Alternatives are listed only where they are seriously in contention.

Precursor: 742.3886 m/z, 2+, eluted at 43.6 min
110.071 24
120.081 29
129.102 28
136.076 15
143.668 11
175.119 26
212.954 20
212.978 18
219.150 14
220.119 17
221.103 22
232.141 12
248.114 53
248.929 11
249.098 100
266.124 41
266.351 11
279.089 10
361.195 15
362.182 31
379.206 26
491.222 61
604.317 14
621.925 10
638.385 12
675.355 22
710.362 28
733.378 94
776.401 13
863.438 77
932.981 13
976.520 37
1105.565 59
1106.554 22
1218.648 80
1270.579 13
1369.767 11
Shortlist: {"QHIEISTTGWVGR": "99%"}
Mods: none
Theoretical neutral mass: 1482.7579 Da
Explained intensity: 71%
Organism: Bos taurus
Order not shown by the fragments: Q1-H2, T8-V11
Fragment ions:
110.071: imm. H
175.119: y(1)
232.141: y(2)
248.114: b(2)-18
249.098: b(2)-17
266.124: b(2)
361.195: b(3)-18
362.182: b(3)-17
379.206: b(3)
491.222: b(4)-17
604.317: b(5)-17
675.355: y(6)
733.378: precursor-18^2
776.401: y(7)
863.438: y(8)
976.520: y(9)
1105.565: y(10)
1218.648: y(11)

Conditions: Origin (species): Bos taurus. Experimental condition: strain: German Holstein; material: kidney cortex and medulla; medium: total mixed ration, 15% crude protein. The enzyme used for digestion was trypsin. MS instrument: Q Exactive HF.